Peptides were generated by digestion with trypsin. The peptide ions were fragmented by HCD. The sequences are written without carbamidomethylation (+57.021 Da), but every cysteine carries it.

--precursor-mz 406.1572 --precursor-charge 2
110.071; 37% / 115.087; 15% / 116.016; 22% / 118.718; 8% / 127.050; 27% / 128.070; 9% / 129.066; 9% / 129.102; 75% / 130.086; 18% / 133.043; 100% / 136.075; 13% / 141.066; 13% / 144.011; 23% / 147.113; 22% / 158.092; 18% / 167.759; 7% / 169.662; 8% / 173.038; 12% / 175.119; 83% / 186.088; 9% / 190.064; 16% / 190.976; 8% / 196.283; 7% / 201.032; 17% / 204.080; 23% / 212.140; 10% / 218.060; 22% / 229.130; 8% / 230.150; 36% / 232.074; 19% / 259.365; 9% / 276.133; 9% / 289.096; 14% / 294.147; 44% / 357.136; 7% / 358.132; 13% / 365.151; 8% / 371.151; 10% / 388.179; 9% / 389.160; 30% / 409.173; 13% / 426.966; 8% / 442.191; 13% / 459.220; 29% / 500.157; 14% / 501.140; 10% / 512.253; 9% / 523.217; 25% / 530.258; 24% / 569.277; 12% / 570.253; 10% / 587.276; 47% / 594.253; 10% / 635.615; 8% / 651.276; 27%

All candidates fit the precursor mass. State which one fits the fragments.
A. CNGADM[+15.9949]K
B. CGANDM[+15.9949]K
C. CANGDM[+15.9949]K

B: CGANDM[+15.9949]K. How many b and y ions does each candidate match? 4 for A, 8 for B and 5 for C.

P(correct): 99%
Fragment annotation: 129.10 (y1-H2O), 130.09 (y1-NH3), 133.04 (a1), 147.11 (y1), 190.06 (a2), 218.06 (b2), 230.15 (y2-CH4SO), 289.10 (b3), 294.15 (y2), 409.17 (y3), 459.22 (y4-CH4SO), 500.16 (b5-H2O), 501.14 (b5-NH3), 523.22 (y4), 530.26 (y5-CH4SO), 587.28 (y6-CH4SO), 594.25 (y5), 651.28 (y6)